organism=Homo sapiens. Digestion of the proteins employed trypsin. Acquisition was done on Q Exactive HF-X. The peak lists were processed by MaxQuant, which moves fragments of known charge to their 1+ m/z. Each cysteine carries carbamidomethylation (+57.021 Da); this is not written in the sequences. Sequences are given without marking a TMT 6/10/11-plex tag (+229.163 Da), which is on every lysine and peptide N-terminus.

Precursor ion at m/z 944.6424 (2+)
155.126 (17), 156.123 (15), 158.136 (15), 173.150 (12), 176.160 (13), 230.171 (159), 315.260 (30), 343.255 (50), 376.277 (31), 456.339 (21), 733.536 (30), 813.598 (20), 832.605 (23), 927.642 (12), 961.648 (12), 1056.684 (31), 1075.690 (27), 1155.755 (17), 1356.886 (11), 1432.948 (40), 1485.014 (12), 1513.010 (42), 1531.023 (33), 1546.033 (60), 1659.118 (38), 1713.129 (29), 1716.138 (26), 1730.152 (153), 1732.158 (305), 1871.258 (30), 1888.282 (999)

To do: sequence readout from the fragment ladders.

Neutral mass 1887.270 Da (precursor m/z 944.6424, 2+).

Start at 19.018 (water plus a proton) and follow the y series from the C-terminus:
y1 376.277: +357.259 = K(+229.16)
y2 733.536: +357.259 = K(+229.16)
y3 832.605: +99.069 = V
y4 961.648: +129.043 = E
y5 1075.690: +114.042 = N
y6 1432.948: +357.258 = K(+229.16)
y7 1546.033: +113.085 = L/I
Whole peptide (MH+) minus the last y ion: 342.24 = L/I with the terminal +229.16

For the b series, read from the N-terminus and start from a proton (1.007):
b1 343.255: +342.248 = L/I with the terminal +229.16
b2 456.339: +113.084 = L/I
b3 813.598: +357.259 = K(+229.16)
b4 927.642: +114.044 = N
b5 1056.684: +129.042 = E
b6 1155.755: +99.071 = V
b7 1513.010: +357.255 = K(+229.16)
From the end of the b ladder to the whole peptide (MH+, less water): 357.26 = K(+229.16)

Calculated mass 1887.269 Da; matched peptide IIKNEVKK. The mass differences alone cannot distinguish L from I.

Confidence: 99%
Explained peaks:
  230.171 tag ion
  315.260 a1
  343.255 b1
  376.277 y1
  456.339 b2
  733.536 y2
  813.598 b3
  832.605 y3
  927.642 b4
  961.648 y4
  1056.684 b5
  1075.690 y5
  1155.755 b6
  1432.948 y6
  1485.014 a7
  1513.010 b7
  1546.033 y7
  1888.282 prec